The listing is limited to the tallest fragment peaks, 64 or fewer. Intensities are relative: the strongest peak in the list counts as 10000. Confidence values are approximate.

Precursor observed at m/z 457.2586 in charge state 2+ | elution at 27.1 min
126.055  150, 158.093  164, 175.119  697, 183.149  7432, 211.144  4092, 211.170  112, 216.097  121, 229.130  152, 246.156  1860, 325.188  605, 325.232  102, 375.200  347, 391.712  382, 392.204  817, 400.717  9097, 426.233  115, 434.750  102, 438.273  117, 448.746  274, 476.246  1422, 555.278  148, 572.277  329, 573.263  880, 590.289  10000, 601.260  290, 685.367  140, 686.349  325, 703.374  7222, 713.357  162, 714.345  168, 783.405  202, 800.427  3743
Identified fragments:
mz,ion
158.093,y1-NH3
175.119,y1
183.149,a2
211.144,b2
216.097,int(NT)
229.130,y2-NH3
246.156,y2
325.188,int(PIN)
375.200,y3
391.712,y7-H2O^2+
392.204,y7-NH3^2+
400.717,y7^2+
426.233,int(PINT)
438.273,b4
448.746,precursor-NH3^2+
476.246,y4
555.278,int(PINTE)
572.277,y5-H2O
573.263,y5-NH3
590.289,y5
685.367,y6-H2O
686.349,y6-NH3
703.374,y6
783.405,y7-NH3
800.427,y7
Peptide: LPINTEAR
Match probability: 99%
Modifications: none
Molecular formula: C39H68N12O13
Monoisotopic mass: 912.5029 Da
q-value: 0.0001
From protein: Complement component c3-1 (C3, F8R8R0)
Position in protein: 412-419
Protein's organism: Dicentrarchus labrax

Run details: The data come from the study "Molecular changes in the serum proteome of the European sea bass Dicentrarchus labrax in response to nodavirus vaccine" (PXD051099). The sample is from Dicentrarchus labrax. Conditions of this sample: material: blood serum. Protease: trypsin. Mass spectrometer: Orbitrap Exploris 480.